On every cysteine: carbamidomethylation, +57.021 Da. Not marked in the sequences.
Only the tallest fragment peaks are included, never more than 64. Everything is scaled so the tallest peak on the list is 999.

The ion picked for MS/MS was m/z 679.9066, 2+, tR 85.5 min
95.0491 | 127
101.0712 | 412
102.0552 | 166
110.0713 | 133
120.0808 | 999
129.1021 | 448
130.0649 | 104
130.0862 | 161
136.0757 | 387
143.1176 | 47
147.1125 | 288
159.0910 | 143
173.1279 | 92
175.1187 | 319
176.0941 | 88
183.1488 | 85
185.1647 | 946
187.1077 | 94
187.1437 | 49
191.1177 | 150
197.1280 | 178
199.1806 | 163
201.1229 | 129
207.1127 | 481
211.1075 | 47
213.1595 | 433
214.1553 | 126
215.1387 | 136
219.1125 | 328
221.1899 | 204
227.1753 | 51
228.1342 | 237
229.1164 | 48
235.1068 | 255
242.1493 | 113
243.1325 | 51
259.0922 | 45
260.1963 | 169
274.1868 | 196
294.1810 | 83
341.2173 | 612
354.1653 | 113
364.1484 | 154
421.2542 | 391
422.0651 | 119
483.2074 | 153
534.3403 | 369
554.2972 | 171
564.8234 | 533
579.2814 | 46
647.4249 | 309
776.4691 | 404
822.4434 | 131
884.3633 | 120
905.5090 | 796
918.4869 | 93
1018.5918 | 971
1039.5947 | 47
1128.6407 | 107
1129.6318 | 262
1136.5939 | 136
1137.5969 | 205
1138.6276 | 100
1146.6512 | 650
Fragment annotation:
101.07 → imm. Q
102.06 → imm. E
120.08 → imm. F
175.12 → y1+
185.16 → a2+
199.18 → int(LL-CO)
213.16 → b2+
214.16 → int(QL-CO)
215.14 → int(LE-CO)
227.18 → int(LL)
228.13 → int(VQ)
242.15 → int(QL)
243.13 → int(LE)
259.09 → int(EE)
274.19 → y2+
341.22 → b3+
421.25 → y3+
534.34 → y4+
564.82 → y9-H2O++
647.42 → y5+
776.47 → y6+
905.51 → y7+
1018.59 → y8+
1128.64 → y9-H2O+
1129.63 → y9-NH3+
1146.65 → y9+
Best match: IVQLEELLFVR (confidence 99%)
Mods: none | Molecular formula: C64H107N15O17 | Error: +1.3 ppm | Cleavages seen: 9 of 10 | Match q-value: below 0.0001 | Measured neutral mass: 1357.799 Da

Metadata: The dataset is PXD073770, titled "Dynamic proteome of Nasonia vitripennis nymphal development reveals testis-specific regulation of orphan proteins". organism=Nasonia vitripennis. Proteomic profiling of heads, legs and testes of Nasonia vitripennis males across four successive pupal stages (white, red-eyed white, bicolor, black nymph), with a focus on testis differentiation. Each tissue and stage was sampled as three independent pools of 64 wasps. The digesting enzyme was trypsin. Recorded on Q Exactive HF.